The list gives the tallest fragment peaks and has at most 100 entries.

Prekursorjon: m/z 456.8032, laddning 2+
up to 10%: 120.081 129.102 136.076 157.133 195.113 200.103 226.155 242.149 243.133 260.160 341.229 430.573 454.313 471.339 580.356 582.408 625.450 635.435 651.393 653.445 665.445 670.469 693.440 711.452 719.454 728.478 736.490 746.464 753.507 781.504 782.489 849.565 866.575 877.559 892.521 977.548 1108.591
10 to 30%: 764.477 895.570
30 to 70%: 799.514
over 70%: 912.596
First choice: IARLKAQL (high)
Modifications: none
Mass error: +0.2 ppm
Share of listed intensity explained: 72%
Bond coverage: 7 of 7
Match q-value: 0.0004
Neutral mass: 911.592 Da
Assigned peaks: a2 = 157.133 | y2-H2O = 242.149 | y2-NH3 = 243.133 | y2 = 260.160 | b3 = 341.229 | b4 = 454.313 | b5 = 582.408 | a6 = 625.450 | b6-H2O = 635.435 | b6 = 653.445 | y6-NH3 = 711.452 | y6 = 728.478 | a7 = 753.507 | b7-NH3 = 764.477 | b7 = 781.504 | y7-NH3 = 782.489 | y7 = 799.514 | precursor = 912.596

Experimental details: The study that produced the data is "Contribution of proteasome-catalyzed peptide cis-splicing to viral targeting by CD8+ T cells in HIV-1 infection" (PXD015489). In terms of species, the sample is from Homo sapiens. Sample conditions: strain: C8166; material: T cell line cells; treatment: uninfected; extract: HLA class I-bound peptides (W6/32 immunoprecipitation). The peptides went into the measurement without being digested by a protease. Data acquired on Orbitrap Fusion Lumos.